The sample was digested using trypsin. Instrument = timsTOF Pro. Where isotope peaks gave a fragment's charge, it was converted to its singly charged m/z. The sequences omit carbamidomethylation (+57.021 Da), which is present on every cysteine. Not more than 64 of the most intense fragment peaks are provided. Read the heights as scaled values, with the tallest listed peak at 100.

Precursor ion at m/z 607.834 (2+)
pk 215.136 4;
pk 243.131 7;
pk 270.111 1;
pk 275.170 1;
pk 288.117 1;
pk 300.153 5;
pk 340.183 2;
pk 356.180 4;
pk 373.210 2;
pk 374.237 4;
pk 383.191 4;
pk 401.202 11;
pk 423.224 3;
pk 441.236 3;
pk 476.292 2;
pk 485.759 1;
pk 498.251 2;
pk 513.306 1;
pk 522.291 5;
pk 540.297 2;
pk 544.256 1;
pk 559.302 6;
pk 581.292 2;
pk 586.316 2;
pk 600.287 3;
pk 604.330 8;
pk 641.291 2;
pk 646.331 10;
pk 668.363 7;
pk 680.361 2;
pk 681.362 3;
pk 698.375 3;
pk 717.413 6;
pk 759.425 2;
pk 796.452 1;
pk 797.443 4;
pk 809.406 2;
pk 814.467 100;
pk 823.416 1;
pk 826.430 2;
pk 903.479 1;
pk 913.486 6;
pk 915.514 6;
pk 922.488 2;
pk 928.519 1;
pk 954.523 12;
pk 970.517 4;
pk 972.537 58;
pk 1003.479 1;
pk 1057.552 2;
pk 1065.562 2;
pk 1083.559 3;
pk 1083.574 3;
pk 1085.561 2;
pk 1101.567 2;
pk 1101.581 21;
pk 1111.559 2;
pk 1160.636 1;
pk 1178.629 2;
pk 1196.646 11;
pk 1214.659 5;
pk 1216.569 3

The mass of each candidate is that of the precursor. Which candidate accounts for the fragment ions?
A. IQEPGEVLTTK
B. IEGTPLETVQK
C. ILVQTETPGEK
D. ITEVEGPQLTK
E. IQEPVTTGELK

The answer is IEGTPLETVQK, option B. Per candidate, the matched b and y ions number 1 for A, 12 for B, 1 for C, 2 for D and 3 for E.

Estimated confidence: 99%
What each peak is: 215.136 (a2+), 243.131 (b2+), 275.170 (y2+), 288.117 (int. EGT), 300.153 (b3+), 340.183 (int. PLE), 373.210 (a4+), 374.237 (y3+), 383.191 (b4-H2O+), 401.202 (b4+), 441.236 (int. TPLE), 498.251 (b5+), 586.316 (y5-H2O+), 604.330 (y5+), 668.363 (int. PLETVQ), 717.413 (y6+), 796.452 (y7-H2O+), 797.443 (y7-NH3+), 814.467 (y7+), 823.416 (b8-H2O+), 915.514 (y8+), 922.488 (b9-H2O+), 954.523 (y9-H2O+), 972.537 (y9+), 1083.574 (y10-H2O+), 1101.581 (y10+), 1214.659 (prec+)